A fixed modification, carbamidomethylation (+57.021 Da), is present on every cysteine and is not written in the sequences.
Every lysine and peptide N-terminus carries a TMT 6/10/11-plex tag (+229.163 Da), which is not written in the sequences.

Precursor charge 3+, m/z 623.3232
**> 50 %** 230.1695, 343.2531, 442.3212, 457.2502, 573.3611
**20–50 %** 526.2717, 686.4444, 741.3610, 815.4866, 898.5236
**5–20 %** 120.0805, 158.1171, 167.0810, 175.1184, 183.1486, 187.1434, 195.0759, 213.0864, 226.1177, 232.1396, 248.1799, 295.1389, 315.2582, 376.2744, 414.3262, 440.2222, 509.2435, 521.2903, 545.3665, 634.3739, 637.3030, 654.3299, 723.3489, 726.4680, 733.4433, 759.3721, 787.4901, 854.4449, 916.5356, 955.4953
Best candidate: LVMLETLSQS[Phospho]PQGR (prob. 99%)
Chemical formula: C74[13C]4H136N20[15N]O27PS | Calculated monoisotopic mass: 1866.9477 Da | Precursor error: +0.0 ppm | Matched intensity: 77% | Termini: one end was not made by the enzyme | Residues the ladder does not order: L7-S10, P11-Q12
Peak identities: 175.12 (y1); 232.14 (y2); 457.25 (y4); 343.25 (b1); 442.32 (b2); 573.36 (b3); 686.44 (b4); 815.49 (b5); 916.54 (b6); 440.22 (y4-NH3); 526.27 (y5-H3PO4); 654.33 (y6-H3PO4); 741.36 (y7-H3PO4); 854.44 (y8-H3PO4); 955.50 (y9-H3PO4); 898.52 (b6-H2O); 315.26 (a1); 414.33 (a2); 545.37 (a3); 787.49 (a5); 226.12 (int PQ); 230.17 (whole tag)

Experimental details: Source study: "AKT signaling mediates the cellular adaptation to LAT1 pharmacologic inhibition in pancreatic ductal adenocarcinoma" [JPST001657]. Sampled organism(s): Homo sapiens. Cell lysates digested, labelled with tandem mass tags, phosphopeptides enriched by immobilized metal affinity chromatography (stepwise elution fractions); LC-MS/MS on a Q Exactive with MS2-based TMT quantitation. The protease used was trypsin. Acquisition instrument: Q Exactive.